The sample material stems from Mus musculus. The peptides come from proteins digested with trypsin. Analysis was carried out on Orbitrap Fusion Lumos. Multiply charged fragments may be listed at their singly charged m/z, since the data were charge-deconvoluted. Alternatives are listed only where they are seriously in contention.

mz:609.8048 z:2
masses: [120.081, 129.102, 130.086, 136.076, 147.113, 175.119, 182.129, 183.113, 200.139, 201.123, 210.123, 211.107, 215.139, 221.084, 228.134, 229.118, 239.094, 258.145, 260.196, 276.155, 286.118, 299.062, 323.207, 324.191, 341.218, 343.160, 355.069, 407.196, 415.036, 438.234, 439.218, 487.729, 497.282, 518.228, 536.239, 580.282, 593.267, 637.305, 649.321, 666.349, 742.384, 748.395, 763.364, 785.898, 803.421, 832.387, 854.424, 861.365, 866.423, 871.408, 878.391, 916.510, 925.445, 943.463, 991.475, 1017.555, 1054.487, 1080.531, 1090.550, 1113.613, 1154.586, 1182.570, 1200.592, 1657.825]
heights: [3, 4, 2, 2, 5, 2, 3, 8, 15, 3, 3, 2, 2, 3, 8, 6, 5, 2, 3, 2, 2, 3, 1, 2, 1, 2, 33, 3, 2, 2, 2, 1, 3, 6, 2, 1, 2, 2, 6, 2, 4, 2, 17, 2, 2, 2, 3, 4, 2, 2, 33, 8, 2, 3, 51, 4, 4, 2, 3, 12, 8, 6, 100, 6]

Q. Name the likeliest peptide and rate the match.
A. QVLDNLT(fo)MEK, fairly high, 90%

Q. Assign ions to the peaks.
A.
129.102 y1-H2O
130.086 y1-NH3
147.113 y1
200.139 a2
201.123 internal LD-CO
210.123 b2-H2O
211.107 b2-NH3
228.134 b2
229.118 internal LD
258.145 y2-H2O
276.155 y2
323.207 b3-H2O
324.191 b3-NH3
341.218 b3
343.160 internal LDN
407.196 y3
438.234 b4-H2O
439.218 b4-NH3
487.729 y8-NH3^2
518.228 y4-H2O
536.239 y4
649.321 y5
666.349 b6-NH3
763.364 y6
861.365 y7-NH3
878.391 y7
925.445 b8-H2O
943.463 b8
991.475 y8
1054.487 b9-H2O
1090.550 y9